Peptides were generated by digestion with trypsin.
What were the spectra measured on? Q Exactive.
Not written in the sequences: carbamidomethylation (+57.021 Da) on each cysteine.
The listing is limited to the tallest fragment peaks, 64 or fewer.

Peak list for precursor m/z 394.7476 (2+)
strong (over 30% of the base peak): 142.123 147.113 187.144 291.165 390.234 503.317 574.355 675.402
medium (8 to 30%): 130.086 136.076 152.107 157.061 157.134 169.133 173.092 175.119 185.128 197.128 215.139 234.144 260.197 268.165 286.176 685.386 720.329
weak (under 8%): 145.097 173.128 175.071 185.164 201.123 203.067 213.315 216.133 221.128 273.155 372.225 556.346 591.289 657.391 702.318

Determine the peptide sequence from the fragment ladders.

The precursor, m/z 394.7476 with charge state 2+, has neutral mass 787.481 Da.

y ladder (C-terminus first), start = water + proton (19.018):
y1 147.113: +128.095 = K
y2 234.144: +87.031 = S
y3 291.165: +57.021 = G
y4 390.234: +99.069 = V
y5 503.317: +113.083 = L/I
y6 574.355: +71.038 = A
y7 675.402: +101.047 = T
Step from the last y ion to MH+: 113.09 = L/I

b series, N-terminal residue first, counted from a proton (1.007):
b2 215.139: +214.132 = a gap that could be L/I + T
b3 286.176: +71.037 = A

The matched peptide reads LTALVGSK and has a calculated mass of 787.480 Da. The masses do not tell L from I, so that choice is not read from the ladders.

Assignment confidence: 0.99
Fragment assignments:
| m/z | ion |
|---|---|
| 147.11 | y_1 |
| 234.14 | y_2 |
| 291.17 | y_3 |
| 390.23 | y_4 |
| 503.32 | y_5 |
| 574.36 | y_6 |
| 675.40 | y_7 |
| 215.14 | b_2 |
| 286.18 | b_3 |
| 130.09 | y_1-NH3 |
| 216.13 | y_2-H2O |
| 273.16 | y_3-H2O |
| 372.23 | y_4-H2O |
| 556.35 | y_6-H2O |
| 657.39 | y_7-H2O |
| 197.13 | b_2-H2O |
| 268.17 | b_3-H2O |
| 187.14 | a_2 |
| 145.10 | TA-CO internal |
| 157.13 | AL-CO internal |
| 173.09 | TA internal |
| 185.13 | AL internal |